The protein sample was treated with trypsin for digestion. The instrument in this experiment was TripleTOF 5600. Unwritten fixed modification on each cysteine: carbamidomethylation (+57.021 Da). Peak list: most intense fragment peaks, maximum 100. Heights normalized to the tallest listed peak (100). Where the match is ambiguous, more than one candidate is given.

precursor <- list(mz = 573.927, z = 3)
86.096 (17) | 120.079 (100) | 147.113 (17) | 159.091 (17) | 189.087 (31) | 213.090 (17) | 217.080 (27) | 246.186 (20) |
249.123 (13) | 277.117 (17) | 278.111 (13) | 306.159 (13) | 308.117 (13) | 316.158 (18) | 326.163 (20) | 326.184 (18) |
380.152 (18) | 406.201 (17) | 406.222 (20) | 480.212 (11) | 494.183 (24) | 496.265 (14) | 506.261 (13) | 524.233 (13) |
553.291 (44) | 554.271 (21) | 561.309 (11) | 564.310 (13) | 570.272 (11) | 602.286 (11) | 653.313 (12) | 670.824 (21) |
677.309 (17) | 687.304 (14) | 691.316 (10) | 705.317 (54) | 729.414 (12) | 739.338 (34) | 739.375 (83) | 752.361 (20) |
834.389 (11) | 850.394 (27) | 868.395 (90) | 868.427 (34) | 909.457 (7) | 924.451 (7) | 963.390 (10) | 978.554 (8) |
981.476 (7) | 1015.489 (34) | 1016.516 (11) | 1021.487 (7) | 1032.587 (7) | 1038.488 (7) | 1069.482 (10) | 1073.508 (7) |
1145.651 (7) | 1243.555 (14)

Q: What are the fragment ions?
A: y1 (147.113), y2 (246.186), y3 (406.222), y4 (553.291), y5 (739.375), y6 (868.395), y7 (1015.489), y10(2+) (670.824), y11(2+) (752.361), b2 (217.080), b3 (380.152), b6 (705.317), y6-18 (850.394), b6-18 (687.304), b7-18 (834.389), a2 (189.087), PD internal (213.090), PDLFE internal (602.286), immonium L/I (86.096), immonium F (120.079), immonium W (159.091)

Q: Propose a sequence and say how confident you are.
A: SEYPDLFEWFCVK
P(correct): 99%

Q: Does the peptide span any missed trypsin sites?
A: Zero.

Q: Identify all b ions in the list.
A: b2, b3 and b6.